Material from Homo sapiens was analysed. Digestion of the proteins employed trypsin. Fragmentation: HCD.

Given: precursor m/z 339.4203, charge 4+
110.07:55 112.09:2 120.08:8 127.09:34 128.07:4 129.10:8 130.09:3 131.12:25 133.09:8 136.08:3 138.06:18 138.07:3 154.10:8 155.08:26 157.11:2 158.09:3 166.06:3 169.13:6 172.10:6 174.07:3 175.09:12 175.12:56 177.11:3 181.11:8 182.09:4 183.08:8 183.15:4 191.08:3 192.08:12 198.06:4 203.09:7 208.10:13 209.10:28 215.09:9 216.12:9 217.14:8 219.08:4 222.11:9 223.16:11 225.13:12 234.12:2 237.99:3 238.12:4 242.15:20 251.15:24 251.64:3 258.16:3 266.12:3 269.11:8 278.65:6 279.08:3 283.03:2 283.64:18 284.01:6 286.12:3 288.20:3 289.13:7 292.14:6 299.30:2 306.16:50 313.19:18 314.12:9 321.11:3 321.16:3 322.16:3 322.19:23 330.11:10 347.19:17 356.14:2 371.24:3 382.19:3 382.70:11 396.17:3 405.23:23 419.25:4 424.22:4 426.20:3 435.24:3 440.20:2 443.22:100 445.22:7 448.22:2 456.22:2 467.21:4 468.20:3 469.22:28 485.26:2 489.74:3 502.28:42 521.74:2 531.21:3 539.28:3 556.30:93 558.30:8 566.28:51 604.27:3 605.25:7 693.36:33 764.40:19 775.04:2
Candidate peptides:
#1 LQAMM(+15.99)AHLHMR, probability 60%
#2 LQAM(+15.99)MAHLHMR, probability 35%
Too few site-determining ions to place the modification firmly.
Protein: Forkhead box protein P4 (FOXP4, Q8IVH2) | Location: 363-373 | Protein's organism: Homo sapiens
Marked peaks (top candidate):
110.07 H immonium
112.09 R-NH3 immonium
157.11 y1-H2O
158.09 y1-NH3
175.09 AM-CO internal
175.12 y1
181.11 AH-CO internal
191.08 M(+15.99)A-CO internal
203.09 AM internal
209.10 AH internal
219.08 M(+15.99)A internal
222.11 y3++
223.16 HL-CO internal
225.13 b2-NH3
242.15 b2
251.15 HL internal
269.11 HM internal
278.65 y4++
279.08 MM(+15.99) internal
289.13 y2-NH3
306.16 y2
313.19 b3
322.19 AHL internal
347.19 y5++
356.14 M(+15.99)AH internal
382.19 LHM internal
382.70 y6++
424.22 y7-CH4SO++
426.20 y3-NH3
443.22 y3
456.22 y7++
469.22 M(+15.99)AHL internal
489.74 y8-CH4SO++
521.74 y8++
539.28 y4-NH3
556.30 y4
693.36 y5
764.40 y6